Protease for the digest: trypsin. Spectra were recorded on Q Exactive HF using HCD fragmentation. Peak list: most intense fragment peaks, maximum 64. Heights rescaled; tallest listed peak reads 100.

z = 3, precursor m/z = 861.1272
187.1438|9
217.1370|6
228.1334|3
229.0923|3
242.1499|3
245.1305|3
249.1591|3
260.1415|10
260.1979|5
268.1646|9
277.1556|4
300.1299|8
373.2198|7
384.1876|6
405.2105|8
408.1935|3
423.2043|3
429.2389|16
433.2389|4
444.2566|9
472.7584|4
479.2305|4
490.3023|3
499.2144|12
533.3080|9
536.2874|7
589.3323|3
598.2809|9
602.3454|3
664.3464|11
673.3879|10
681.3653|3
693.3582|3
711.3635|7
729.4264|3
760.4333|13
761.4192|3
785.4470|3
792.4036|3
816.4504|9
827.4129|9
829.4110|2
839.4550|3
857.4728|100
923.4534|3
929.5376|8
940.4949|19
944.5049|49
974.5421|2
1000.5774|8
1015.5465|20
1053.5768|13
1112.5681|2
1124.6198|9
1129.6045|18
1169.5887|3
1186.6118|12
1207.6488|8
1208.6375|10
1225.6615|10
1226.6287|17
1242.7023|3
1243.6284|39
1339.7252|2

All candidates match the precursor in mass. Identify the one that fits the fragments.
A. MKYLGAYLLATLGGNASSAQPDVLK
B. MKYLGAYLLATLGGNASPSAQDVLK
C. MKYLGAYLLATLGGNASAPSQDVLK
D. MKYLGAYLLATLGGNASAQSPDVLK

Candidate B. Matches (b and y ions) = 18 for A, 21 for B, 19 for C and 18 for D.

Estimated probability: 0.99
Interpreted peaks:
y8	857.4728
y9	944.5049
y13	1243.6284
y10	1015.5465
b8	940.4949
y11	1129.6045
y8(2+)	429.2389
b9	1053.5768
y7	760.4333
internal PSAQD	499.2144
y12	1186.6118
b6	664.3464
b11	1225.6615
b2	260.1415
y6	673.3879
b11-NH3	1208.6375
b10	1124.6198
b7	827.4129
internal PSAQDV	598.2809
b11-H2O	1207.6488
internal GGNA	300.1299
b7-H2O(2+)	405.2105
b4	536.2874
internal PSAQ	384.1876
y2	260.1979
internal YL	277.1556
y9(2+)	472.7584
internal YL-CO	249.1591
y12-NH3	1169.5887
b3	423.2043
internal GGN	229.0923
internal LGG	228.1334
y5	602.3454
internal LGA	242.1499
b8-NH3	923.4534
y8-H2O	839.4550
y11-NH3	1112.5681